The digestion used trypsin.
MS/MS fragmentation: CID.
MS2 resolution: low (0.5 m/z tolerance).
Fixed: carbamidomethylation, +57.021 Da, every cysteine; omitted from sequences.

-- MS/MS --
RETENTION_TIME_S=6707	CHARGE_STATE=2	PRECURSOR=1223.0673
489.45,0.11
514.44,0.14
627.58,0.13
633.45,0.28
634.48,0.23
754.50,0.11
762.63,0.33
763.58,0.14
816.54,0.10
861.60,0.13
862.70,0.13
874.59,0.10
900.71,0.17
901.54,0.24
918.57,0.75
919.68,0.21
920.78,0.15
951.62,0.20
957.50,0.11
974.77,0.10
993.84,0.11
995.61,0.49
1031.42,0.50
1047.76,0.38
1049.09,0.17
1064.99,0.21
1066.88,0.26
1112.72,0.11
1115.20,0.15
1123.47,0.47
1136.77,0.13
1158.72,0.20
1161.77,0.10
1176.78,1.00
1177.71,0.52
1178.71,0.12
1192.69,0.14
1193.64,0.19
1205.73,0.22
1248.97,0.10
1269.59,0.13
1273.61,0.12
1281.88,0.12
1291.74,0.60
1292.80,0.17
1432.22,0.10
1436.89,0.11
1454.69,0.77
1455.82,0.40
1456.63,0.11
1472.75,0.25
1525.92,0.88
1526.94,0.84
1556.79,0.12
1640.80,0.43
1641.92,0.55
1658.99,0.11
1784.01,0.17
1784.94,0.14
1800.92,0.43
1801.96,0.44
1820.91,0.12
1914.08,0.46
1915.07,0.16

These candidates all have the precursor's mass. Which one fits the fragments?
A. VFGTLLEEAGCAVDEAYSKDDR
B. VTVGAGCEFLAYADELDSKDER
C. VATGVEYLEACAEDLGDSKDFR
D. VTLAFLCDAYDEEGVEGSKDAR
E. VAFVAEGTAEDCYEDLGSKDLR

VTLAFLCDAYDEEGVEGSKDAR, labeled D.

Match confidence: 99%
Explained peaks:
489.45 → y(4)+
514.44 → b(5)-H2O+
627.58 → b(6)-H2O+
633.45 → y(6)+
762.63 → y(7)+
763.58 → y(7)+ isotope
861.60 → y(8)+
900.71 → y(9)-H2O+
918.57 → y(9)+
919.68 → y(9)+ isotope
957.50 → y(17)++
1031.42 → y(18)++
1047.76 → y(10)+
1066.88 → y(19)++
1123.47 → y(20)++
1136.77 → b(10)-H2O+
1158.72 → y(11)-H2O+
1176.78 → y(11)+
1177.71 → y(11)+ isotope
1269.59 → b(11)+
1291.74 → y(12)+
1292.80 → y(12)+ isotope
1436.89 → y(13)-H2O+
1454.69 → y(13)+
1455.82 → y(13)+ isotope
1525.92 → y(14)+
1526.94 → y(14)+ isotope
1640.80 → y(15)+
1641.92 → y(15)+ isotope
1800.92 → y(16)+
1801.96 → y(16)+ isotope
1914.08 → y(17)+
1915.07 → y(17)+ isotope